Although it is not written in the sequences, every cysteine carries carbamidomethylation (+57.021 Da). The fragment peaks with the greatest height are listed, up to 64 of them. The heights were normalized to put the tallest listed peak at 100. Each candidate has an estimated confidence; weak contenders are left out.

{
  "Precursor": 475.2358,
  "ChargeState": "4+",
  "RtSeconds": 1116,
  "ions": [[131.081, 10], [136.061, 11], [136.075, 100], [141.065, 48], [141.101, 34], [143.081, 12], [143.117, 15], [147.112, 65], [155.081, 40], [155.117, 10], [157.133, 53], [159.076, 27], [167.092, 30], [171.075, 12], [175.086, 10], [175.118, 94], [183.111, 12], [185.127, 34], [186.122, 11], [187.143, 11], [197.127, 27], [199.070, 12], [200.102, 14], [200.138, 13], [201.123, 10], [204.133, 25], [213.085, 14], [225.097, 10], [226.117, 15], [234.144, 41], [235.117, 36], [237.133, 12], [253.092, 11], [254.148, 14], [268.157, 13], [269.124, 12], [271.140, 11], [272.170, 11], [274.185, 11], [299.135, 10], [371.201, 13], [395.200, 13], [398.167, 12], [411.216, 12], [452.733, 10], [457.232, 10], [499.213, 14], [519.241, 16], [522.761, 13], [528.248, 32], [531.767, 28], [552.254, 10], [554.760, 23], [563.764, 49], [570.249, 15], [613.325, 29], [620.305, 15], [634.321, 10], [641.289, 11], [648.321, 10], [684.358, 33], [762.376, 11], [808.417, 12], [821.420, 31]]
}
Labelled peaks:
147.112 → y1 +K
234.144 → y2 +S
371.201 → y3 +H
613.325 → y5 +IE
684.358 → y6 +A
821.420 → y7 +H
411.216 → y7 2+
528.248 → y9 2+ +SM[Oxidation]
563.764 → y10 2+ +A
620.305 → y11 2+ +L
200.102 → b2 +QA
519.241 → y9-H2O 2+
531.767 → y10-CH4SO 2+
554.760 → y10-H2O 2+
269.124 → b3-H2O
398.167 → b4-H2O
499.213 → b5-H2O
570.249 → b6-H2O
641.289 → b7-H2O
Top candidate: QASETAALASM[Oxidation]HAIEHSK 0.90
Modified residues: oxidation on M11
Elemental formula: C78H128N24O29S
Calculated mass: 1896.9000 Da
Error: +7.4 ppm
Matched intensity: 33%
Precursor neutral mass: 1896.914 Da
Residues the ladder does not order: Q1-A2, S3-A7, S10-M11, I14-E15

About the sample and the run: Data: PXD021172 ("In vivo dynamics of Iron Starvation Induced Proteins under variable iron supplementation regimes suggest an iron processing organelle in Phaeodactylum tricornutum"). The biological source of the sample is Phaeodactylum tricornutum. Proteolytic enzyme: trypsin. Instrument = Q Exactive Plus.